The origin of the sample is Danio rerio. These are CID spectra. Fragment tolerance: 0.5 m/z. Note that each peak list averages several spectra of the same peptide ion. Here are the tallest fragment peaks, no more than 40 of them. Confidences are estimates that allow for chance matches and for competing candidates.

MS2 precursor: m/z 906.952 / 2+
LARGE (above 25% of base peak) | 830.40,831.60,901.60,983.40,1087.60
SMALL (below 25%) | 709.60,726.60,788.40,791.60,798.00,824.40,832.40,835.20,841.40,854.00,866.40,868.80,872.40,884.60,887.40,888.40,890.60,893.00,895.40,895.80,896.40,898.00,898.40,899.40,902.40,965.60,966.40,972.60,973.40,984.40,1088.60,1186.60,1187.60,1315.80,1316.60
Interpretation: GQVNVEVDAAPQEDLTK (highly likely, 90%)
Mods: none
Intensity explained: 61%
Peak labels:
830.40: y7+
901.60: y8+
983.40: b10+
831.60: y7+ iso1
1087.60: y10+
1088.60: y10+ iso1
1186.60: y11+
966.40: b10-NH3+
972.60: y9+
1315.80: y12+
965.60: b10-H2O+
984.40: b10+ iso1
898.00: prec-H2O++
895.40: b9-NH3+
841.40: b8+
1187.60: y11+ iso1
902.40: y8+ iso1
726.60: b7+
824.40: b8-NH3+